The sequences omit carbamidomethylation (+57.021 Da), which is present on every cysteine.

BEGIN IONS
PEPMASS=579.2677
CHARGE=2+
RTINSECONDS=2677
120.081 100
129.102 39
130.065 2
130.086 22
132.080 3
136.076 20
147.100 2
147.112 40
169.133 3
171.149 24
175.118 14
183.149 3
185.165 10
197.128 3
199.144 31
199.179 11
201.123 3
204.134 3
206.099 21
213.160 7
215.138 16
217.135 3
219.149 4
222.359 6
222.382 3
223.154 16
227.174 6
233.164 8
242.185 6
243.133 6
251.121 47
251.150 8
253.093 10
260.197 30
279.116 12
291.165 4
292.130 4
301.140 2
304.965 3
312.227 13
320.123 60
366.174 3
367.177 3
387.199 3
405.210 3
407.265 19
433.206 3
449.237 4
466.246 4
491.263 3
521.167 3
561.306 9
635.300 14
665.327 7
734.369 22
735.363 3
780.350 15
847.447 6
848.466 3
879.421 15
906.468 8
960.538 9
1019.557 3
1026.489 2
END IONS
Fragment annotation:
| m/z | ion |
|---|---|
| 120.081 | immonium F |
| 129.102 | y1-H2O |
| 130.086 | y1-NH3 |
| 147.112 | y1 |
| 242.185 | y2-H2O |
| 251.121 | a2 |
| 260.197 | y2 |
| 279.116 | b2 |
| 491.263 | y4 |
| 665.327 | y6 |
| 780.350 | y7 |
| 879.421 | y8 |
| 1026.489 | y9 |
Proposed peptide: MFVDSSCALK (0.99)
Mods: only the fixed ones
Chemical formula: C49H80N12O16S2
Precursor mass error: -4.2 ppm
Backbone bonds with an ion: 7 of 9
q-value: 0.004
Termini: one end was not made by the enzyme

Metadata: Biological source: Mus musculus. The sample: material: male germ cells; fraction: fraction 3. Cleavage enzyme: trypsin. Instrument used: Q Exactive HF. Fragmentation used: HCD.